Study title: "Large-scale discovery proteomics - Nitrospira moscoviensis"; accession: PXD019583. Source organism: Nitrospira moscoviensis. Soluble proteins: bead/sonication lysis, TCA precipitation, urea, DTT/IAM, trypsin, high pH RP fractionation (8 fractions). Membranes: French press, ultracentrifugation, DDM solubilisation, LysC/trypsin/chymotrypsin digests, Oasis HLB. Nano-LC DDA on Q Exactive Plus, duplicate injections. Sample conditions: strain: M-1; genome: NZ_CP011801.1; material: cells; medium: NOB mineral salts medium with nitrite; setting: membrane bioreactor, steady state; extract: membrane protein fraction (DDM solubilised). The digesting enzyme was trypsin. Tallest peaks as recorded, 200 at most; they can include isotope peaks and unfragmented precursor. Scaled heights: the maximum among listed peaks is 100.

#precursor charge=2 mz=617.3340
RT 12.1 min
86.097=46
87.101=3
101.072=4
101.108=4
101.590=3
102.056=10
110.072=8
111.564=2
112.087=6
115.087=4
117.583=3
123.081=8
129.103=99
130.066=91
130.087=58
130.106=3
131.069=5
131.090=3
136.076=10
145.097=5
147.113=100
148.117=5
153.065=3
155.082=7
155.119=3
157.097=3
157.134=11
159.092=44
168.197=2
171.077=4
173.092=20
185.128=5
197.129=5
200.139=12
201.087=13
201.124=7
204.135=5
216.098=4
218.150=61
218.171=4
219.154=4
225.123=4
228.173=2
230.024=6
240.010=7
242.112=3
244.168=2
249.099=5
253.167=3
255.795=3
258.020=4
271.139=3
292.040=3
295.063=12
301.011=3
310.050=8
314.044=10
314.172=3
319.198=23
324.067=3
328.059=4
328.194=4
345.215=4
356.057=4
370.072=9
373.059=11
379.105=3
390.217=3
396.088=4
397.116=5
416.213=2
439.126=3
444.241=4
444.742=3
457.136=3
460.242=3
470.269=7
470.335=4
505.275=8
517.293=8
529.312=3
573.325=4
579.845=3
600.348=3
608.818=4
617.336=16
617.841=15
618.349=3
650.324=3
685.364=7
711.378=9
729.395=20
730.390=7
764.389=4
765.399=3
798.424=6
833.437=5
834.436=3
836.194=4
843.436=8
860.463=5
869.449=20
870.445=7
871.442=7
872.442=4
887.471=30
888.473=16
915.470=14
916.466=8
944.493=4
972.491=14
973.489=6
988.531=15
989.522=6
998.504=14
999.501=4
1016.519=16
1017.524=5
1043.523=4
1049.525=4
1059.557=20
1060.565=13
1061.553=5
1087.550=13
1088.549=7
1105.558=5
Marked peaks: imm L/I 86.097; imm L/I 13C 87.101; imm K 101.108; imm E 102.056; imm R-NH3 112.087; y_1-H2O 129.103; y_1-NH3 130.087; y_1-H2O 13C 130.106; y_1-NH3 13C 131.090; y_1 147.113; y_1 13C 148.117; imm W 159.092; a_2 173.092; y_2-H2O 200.139; b_2 201.087; y_2-NH3 201.124; y_2 218.150; y_2 13C 219.154; b_3 314.172; y_3 319.198; b_4 470.269; y_4 505.275; y_9++ 517.293; prec-NH3++ 608.818; prec++ 617.336; prec++ 13C 617.841; b_7-H2O 711.378; b_7 729.395; y_7 764.389; y_7 13C 765.399; a_8 887.471; a_8 13C 888.473; b_8 915.470; b_8 13C 916.466; b_9-H2O 998.504; b_9-H2O 13C 999.501; b_9 1016.519; b_9 13C 1017.524; a_10 1059.557; a_10 13C 1060.565; b_10 1087.550; b_10 13C 1088.549
Match: AELRGTTWTAK (99%)
Monoisotopic mass: 1232.6513 Da; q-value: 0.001; Residues whose order the peaks leave open: A1-E2, G5-T7